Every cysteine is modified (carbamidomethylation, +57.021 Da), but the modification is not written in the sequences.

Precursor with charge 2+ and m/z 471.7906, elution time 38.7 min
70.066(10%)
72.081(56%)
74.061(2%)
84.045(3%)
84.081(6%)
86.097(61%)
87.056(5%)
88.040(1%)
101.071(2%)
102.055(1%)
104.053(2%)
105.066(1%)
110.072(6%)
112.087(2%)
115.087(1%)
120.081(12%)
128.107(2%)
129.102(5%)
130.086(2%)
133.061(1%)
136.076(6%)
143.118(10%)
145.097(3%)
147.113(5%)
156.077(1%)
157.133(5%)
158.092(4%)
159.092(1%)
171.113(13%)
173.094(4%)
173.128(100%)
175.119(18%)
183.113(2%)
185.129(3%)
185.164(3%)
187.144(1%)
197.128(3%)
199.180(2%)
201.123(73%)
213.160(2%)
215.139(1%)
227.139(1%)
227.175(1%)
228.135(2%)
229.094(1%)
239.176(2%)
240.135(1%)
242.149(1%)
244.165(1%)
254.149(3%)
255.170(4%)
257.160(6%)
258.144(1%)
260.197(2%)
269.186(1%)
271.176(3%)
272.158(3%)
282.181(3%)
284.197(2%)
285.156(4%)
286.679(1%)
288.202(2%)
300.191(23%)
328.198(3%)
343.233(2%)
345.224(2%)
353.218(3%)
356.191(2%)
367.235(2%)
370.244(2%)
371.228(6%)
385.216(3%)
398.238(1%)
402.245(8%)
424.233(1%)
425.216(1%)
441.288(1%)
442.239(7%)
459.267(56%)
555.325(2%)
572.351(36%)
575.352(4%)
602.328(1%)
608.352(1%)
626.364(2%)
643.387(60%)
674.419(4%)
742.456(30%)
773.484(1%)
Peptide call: SLVALGGGIR
Match confidence: 99%
Theoretical neutral mass: 941.5658 Da
Backbone bonds with an ion: 8 of 9
Ion assignments:
y1 175.12
y2 288.20
y3 345.22
y4 402.25
y5 459.27
y6 572.35
y6++ 286.68
y7 643.39
y8 742.46
b2 201.12
b3 300.19
b4 371.23
y1-NH3 158.09
y2-NH3 271.18
y3-NH3 328.20
y4-NH3 385.22
y5-NH3 442.24
y6-NH3 555.33
y7-NH3 626.36
b2-H2O 183.11
b3-H2O 282.18
b4-H2O 353.22
a2 173.13
a4 343.23
int(VA-CO) 143.12
int(AL-CO) 157.13
int(VA) 171.11
int(AL) 185.13
int(LV-CO) 185.16
int(LV) 213.16
int(LGG) 228.14
int(ALG) 242.15
int(LVA) 284.20
int(LGGG) 285.16
Imm-V 72.08
Imm-L/I 86.10
Imm-R-NH3 112.09

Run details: Sample source (organism): Ovis aries. Sample conditions: strain: hair sheep. Digestion of the proteins employed trypsin. Instrument: Q Exactive Plus.